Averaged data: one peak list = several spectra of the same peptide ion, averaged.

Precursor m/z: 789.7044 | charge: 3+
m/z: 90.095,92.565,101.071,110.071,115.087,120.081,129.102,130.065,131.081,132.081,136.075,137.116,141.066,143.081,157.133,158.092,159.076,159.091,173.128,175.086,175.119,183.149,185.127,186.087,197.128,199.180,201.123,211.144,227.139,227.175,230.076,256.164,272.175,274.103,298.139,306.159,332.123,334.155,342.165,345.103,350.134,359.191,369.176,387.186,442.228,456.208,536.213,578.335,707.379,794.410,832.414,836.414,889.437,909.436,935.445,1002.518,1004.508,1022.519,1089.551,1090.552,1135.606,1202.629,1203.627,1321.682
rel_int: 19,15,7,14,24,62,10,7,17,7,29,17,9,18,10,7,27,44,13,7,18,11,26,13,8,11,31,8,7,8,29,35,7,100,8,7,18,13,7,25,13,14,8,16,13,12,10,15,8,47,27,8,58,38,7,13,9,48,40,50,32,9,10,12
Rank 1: AANDDLLNSF(+0.98)WLLDSEK(+0.98)GEAR(+0.98)
Conf.: possible
Fragment ions:
mz,ion
143.081,b2 +AA
158.092,y1-18
159.076,y1-17
115.087,a2
120.081,Imm-F
159.091,Imm-W

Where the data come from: Taxon: Escherichia coli. Fragment ions were generated by HCD.